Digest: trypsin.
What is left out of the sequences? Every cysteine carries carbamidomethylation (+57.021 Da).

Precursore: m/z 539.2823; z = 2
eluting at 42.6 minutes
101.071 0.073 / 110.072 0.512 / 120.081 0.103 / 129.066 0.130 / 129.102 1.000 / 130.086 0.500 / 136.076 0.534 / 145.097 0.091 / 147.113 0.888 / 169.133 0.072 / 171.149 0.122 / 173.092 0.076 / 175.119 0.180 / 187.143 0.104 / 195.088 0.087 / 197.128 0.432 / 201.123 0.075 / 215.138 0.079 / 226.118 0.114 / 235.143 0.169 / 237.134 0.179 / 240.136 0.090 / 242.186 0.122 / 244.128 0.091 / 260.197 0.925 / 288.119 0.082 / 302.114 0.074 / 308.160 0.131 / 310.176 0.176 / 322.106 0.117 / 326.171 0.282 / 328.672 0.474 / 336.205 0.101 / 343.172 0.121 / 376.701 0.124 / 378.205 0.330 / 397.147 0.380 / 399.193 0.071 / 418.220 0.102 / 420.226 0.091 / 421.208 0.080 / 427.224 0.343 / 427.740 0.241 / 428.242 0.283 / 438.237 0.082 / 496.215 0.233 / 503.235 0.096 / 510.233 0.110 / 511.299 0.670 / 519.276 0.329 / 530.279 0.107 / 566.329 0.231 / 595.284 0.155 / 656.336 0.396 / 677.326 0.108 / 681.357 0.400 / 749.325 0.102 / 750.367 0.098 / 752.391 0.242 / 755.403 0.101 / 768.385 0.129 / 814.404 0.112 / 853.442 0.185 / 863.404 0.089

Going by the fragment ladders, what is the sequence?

The precursor, m/z 539.2823 with charge state 2+, has neutral mass 1076.550 Da.

y series, read from the C-terminus, beginning at water plus a proton (19.018):
y1 147.113: +128.095 = K
y2 310.176: +163.063 = Y
y3 438.237: +128.061 = Q
y4 566.329: +128.092 = K
y5 681.357: +115.028 = D
y6 752.391: +71.034 = A
y7 853.442: +101.051 = T
Final y -> MH+: 224.12 = a gap of unknown composition

b series (read from the N-terminus; start 1.007, a proton):
b 326.171: +325.164 = a gap of unknown composition
b 768.385: +442.214 = a gap of unknown composition
Last b -> MH+ - H2O (whole peptide): 291.16 = possibly K + Y (order not shown)

Sequence with mass gaps: [224.12 Da]TADKQYK.

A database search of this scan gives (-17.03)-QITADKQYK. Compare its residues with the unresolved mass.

(-17.03)-QI weighs 224.116, for the gap of 224.12.
Total: 1076.550 Da calculated, 1076.550 Da from the precursor.

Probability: 99%
Identified fragments:
mz,ion
129.102,y1-H2O
147.113,y1
136.076,immonium Y
130.086,y1-NH3
197.128,a2
681.357,y5
427.224,y7++
326.171,b3
752.391,y6
566.329,y4
853.442,y7
310.176,y2
308.160,b3-H2O
768.385,b7
376.701,y6++
530.279,p-H2O++
418.220,y7-H2O++
420.226,y3-H2O
438.237,y3
288.119,int. TAD
421.208,y3-NH3
101.071,immonium Q